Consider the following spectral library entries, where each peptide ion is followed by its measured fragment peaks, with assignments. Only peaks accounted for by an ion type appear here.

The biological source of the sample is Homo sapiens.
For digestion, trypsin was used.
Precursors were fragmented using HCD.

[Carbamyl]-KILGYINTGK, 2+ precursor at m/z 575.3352
MZ 84.0815 INT 451 (imm(K-NH3))
MZ 86.0971 INT 338 (imm(L/I))
MZ 129.1024 INT 999 (y1-H2O)
MZ 130.0862 INT 81 (y1-NH3)
MZ 136.0757 INT 329 (imm(Y))
MZ 147.1127 INT 124 (y1)
MZ 172.1080 INT 105 (b1)
MZ 204.1343 INT 124 (y2)
MZ 216.0979 INT 50 (internal NT)
MZ 228.1338 INT 52 (internal IN)
MZ 257.1967 INT 72 (a2)
MZ 267.1811 INT 111 (b2-H2O)
MZ 268.1638 INT 75 (b2-NH3)
MZ 285.1917 INT 179 (b2)
MZ 305.1819 INT 155 (y3)
MZ 334.1758 INT 85 (internal LGY)
MZ 401.2174 INT 48 (y4-H2O)
MZ 402.1977 INT 71 (y4-NH3)
MZ 419.2231 INT 194 (y4)
MZ 532.3103 INT 102 (y5)
MZ 752.3922 INT 363 (y7)
MZ 865.4766 INT 215 (y8)
MZ 978.5557 INT 68 (y9)
How sure: 99%

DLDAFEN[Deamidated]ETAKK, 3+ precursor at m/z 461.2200
MZ 120.0811 INT 233 (imm(F))
MZ 129.1025 INT 96 (y1-H2O)
MZ 130.0865 INT 33 (y1-NH3)
MZ 147.1129 INT 54 (y1)
MZ 159.0766 INT 92 (internal DA-CO)
MZ 187.0715 INT 66 (internal DA)
MZ 191.1180 INT 67 (internal AF-CO)
MZ 201.1236 INT 999 (a2)
MZ 219.1132 INT 30 (internal AF)
MZ 229.1184 INT 148 (b2)
MZ 249.1233 INT 50 (internal FE-CO)
MZ 275.2080 INT 30 (y2)
MZ 277.1184 INT 62 (internal FE)
MZ 334.1400 INT 48 (internal DAF)
MZ 344.1455 INT 50 (b3)
MZ 346.2449 INT 25 (y3)
MZ 392.1452 INT 30 (internal FEN[Deamidated])
MZ 401.7009 INT 26 (y7-H2O++)
MZ 447.2932 INT 53 (y4)
MZ 484.2401 INT 146 (y8++)
MZ 519.7594 INT 98 (y9++)
MZ 568.2692 INT 20 (y10-H2O++)
MZ 568.7647 INT 28 (y10-NH3++)
MZ 576.3356 INT 82 (y5)
MZ 577.2715 INT 250 (y10++)
MZ 691.3628 INT 188 (y6)
MZ 802.3943 INT 47 (y7-H2O)
MZ 820.4052 INT 211 (y7)
MZ 967.4737 INT 93 (y8)
How sure: 99%

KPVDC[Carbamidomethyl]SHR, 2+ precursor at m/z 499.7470
MZ 101.1079 INT 26 (a1)
MZ 175.1194 INT 152 (y1)
MZ 209.1293 INT 26 (b2-NH3)
MZ 226.1553 INT 30 (b2)
MZ 307.2125 INT 30 (b3-H2O)
MZ 382.1829 INT 28 (y3-NH3)
MZ 399.2111 INT 55 (y3)
MZ 435.6985 INT 374 (y7++)
MZ 490.7420 INT 121 (parent-H2O++)
MZ 491.2342 INT 190 (parent-NH3++)
MZ 559.2419 INT 178 (y4)
MZ 674.2682 INT 379 (y5)
MZ 773.3363 INT 350 (y6)
MZ 870.3887 INT 999 (y7)
How sure: 99%

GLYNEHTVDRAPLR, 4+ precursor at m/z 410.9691
MZ 102.0553 INT 52 (imm(E))
MZ 110.0716 INT 295 (imm(H))
MZ 136.0756 INT 999 (imm(Y))
MZ 143.1178 INT 720 (a2)
MZ 158.0922 INT 48 (y1-NH3)
MZ 171.1126 INT 68 (b2)
MZ 175.1188 INT 324 (y1)
MZ 267.1088 INT 44 (internal EH)
MZ 278.1129 INT 55 (internal YN)
MZ 288.2021 INT 42 (y2)
MZ 306.7001 INT 118 (y5++)
MZ 355.5353 INT 43 (y9+++)
MZ 385.2568 INT 49 (y3)
MZ 413.7477 INT 43 (y7++)
MZ 456.2937 INT 73 (y4)
MZ 464.2721 INT 185 (y8++)
MZ 523.7957 INT 44 (y9-H2O++)
MZ 524.2986 INT 49 (y9-H2O++ isotope)
MZ 532.8015 INT 198 (y9++)
MZ 588.3174 INT 57 (y10-H2O++)
MZ 597.3226 INT 113 (y10++)
MZ 612.3945 INT 45 (y5)
MZ 654.3419 INT 161 (y11++)
MZ 710.3962 INT 46 (y6-NH3)
How sure: 99%

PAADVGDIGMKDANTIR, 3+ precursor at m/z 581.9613
MZ 141.1022 INT 789 (a2)
MZ 169.0972 INT 677 (b2)
MZ 175.1190 INT 532 (y1)
MZ 197.1286 INT 295 (internal TI-H2O)
MZ 215.1392 INT 801 (internal TI)
MZ 240.1340 INT 294 (b3)
MZ 258.1087 INT 285 (internal AAD)
MZ 355.1608 INT 472 (b4)
MZ 559.8029 INT 766 (y10++)
MZ 574.3310 INT 635 (y5)
MZ 626.2798 INT 317 (b7)
MZ 645.8265 INT 470 (y12++)
MZ 695.3607 INT 475 (y13++)
MZ 752.8737 INT 355 (y14++)
MZ 788.3937 INT 867 (y15++)
MZ 817.4538 INT 999 (y7)
MZ 823.9089 INT 470 (y16++)
MZ 824.4139 INT 653 (y16++ isotope)
MZ 948.4955 INT 720 (y8)
MZ 1005.5143 INT 984 (y9)
MZ 1290.6528 INT 248 (y12)
How sure: 99%